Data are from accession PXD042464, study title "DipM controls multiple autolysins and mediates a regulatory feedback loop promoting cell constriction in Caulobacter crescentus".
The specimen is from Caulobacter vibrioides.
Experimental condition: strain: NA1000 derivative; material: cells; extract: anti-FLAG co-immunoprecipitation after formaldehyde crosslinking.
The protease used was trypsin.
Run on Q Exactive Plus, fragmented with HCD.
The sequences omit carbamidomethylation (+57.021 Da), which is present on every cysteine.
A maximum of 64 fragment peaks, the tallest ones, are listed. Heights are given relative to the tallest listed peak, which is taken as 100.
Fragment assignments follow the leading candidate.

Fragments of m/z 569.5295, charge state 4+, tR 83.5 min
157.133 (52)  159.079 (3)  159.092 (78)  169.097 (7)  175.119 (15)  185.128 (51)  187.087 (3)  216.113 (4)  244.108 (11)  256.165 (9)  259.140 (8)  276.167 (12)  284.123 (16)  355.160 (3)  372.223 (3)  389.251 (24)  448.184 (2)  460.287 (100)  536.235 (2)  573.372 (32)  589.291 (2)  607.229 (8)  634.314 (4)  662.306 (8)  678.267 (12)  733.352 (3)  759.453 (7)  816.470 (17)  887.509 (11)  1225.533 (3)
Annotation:
mz,ion
175.12,y1
276.17,y2
389.25,y3
460.29,y4
573.37,y5
759.45,y6
816.47,y7
887.51,y8
185.13,b2
256.17,b3
662.31,b7
733.35,b8
1225.53,b12
259.14,y2-17
372.22,y3-17
157.13,a2
634.31,a7
169.10,int(AP)
216.11,int(GW-28)
244.11,int(GW)
607.23,int(PAD[Cation:Al]VAE)
159.09,imm. W
Shortlist:
  ALAPADVAESEFYAGWIALTR + an aluminium ion in place of three protons (+23.958 Da) (site open) - 90%
Species: Caulobacter vibrioides; Measured neutral mass: 2274.089 Da